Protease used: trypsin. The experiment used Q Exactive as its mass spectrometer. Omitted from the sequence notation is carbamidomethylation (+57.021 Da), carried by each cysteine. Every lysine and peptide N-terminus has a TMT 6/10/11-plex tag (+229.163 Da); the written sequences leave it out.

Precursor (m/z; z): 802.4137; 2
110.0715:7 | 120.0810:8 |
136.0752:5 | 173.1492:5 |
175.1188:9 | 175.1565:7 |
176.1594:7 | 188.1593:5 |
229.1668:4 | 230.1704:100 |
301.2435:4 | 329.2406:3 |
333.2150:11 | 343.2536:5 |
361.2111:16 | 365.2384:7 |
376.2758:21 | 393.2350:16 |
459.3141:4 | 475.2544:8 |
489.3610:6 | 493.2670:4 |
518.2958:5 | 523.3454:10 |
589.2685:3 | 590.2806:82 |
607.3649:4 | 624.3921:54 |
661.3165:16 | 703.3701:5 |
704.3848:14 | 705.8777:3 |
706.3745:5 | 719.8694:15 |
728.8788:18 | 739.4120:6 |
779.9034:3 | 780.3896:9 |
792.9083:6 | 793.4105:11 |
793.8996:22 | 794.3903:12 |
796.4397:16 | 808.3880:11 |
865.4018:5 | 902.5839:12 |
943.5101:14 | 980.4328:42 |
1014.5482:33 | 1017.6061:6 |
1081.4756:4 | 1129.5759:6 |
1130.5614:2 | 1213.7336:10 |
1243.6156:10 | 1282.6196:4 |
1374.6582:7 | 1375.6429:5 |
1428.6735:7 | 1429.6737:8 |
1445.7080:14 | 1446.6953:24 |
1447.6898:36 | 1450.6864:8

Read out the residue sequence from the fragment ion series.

The precursor m/z of 802.4137 at charge 2+ translates to a neutral mass of 1602.813 Da.

y fragments, read from the C-terminus, starting with one water and one proton (19.018):
y2 523.3454: +504.3276 = tentatively F + K(+229.16), order unknown
y3 624.3921: +101.0467 = T
y4 739.4120: +115.0199 = D
y5 796.4397: +57.0277 = G
y6 943.5101: +147.0704 = F
y7 1014.5482: +71.0381 = A
y8 1129.5759: +115.0277 = D
y9 1243.6156: +114.0397 = N
Spacing between the final y ion and MH+: 360.20 = M with the terminal +229.16

Reading the b ions from the N-terminus, with a proton (1.007) as the start:
b1 361.2111: +360.2038 = M with the terminal +229.16
b2 475.2544: +114.0433 = N
b3 590.2806: +115.0262 = D
b4 661.3165: +71.0359 = A
b5 808.3880: +147.0715 = F
b6 865.4018: +57.0138 = G
b7 980.4328: +115.0310 = D
b8 1081.4756: +101.0428 = T
MH+ less water exceeds the last b ion by 504.33, corresponding to tentatively F + K(+229.16), order unknown

That gives MNDAFGDT[504.3276]; these steps do not settle the rest.

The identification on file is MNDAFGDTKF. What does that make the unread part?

K[+229.1629]F accounts for the 504.3276 gap (calc. 504.326).
Total: 1602.812 Da calculated, 1602.813 Da from the precursor.

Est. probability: 99%
What each peak is:
120.0810 Imm-F
230.1704 tag ion
333.2150 a1
361.2111 b1
459.3141 internal TK
475.2544 b2
523.3454 y2
590.2806 b3
607.3649 y3-NH3
624.3921 y3
661.3165 b4
719.8694 b9^2
739.4120 y4
780.3896 a5
793.4105 parent-H2O^2
793.8996 parent-NH3^2
796.4397 y5
808.3880 b5
865.4018 b6
943.5101 y6
980.4328 b7
1014.5482 y7
1081.4756 b8
1129.5759 y8
1243.6156 y9